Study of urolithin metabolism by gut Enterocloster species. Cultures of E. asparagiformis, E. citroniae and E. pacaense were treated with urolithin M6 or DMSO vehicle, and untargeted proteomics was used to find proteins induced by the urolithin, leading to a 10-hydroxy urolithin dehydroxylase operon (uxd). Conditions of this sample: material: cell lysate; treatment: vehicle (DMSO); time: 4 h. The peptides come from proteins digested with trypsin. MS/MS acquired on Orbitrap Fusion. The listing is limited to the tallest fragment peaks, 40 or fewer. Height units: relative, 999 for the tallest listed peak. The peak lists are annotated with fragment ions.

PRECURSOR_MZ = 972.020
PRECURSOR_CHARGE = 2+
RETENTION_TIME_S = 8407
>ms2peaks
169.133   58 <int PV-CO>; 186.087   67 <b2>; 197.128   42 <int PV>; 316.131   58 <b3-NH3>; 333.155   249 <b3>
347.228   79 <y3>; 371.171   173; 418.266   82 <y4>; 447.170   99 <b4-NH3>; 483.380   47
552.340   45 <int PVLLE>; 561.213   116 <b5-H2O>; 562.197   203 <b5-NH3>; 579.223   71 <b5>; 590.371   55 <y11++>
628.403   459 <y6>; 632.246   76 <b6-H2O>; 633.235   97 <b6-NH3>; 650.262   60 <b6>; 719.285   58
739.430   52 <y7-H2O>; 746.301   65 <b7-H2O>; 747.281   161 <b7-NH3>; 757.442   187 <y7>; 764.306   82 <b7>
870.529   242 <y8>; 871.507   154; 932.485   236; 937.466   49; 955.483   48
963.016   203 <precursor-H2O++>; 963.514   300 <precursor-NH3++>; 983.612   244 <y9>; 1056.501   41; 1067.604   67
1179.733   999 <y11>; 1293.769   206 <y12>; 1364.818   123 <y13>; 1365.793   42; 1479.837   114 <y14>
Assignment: QGFMDANPVLLEPIASLK
How sure: confident, 99%
Molecular formula: C88H143N21O26S; Intensity explained: 84%; Cleavages seen: 12 of 17; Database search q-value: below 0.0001; Protein match: Elongation factor G (ABID13_001107, A0A3E2VL23); Residues: 591-608; Protein's organism: Enterocloster citroniae; Measured neutral mass: 1942.025 Da; Order not shown by the fragments: Q1-G2, P8-V9, P13-I14, S16-K18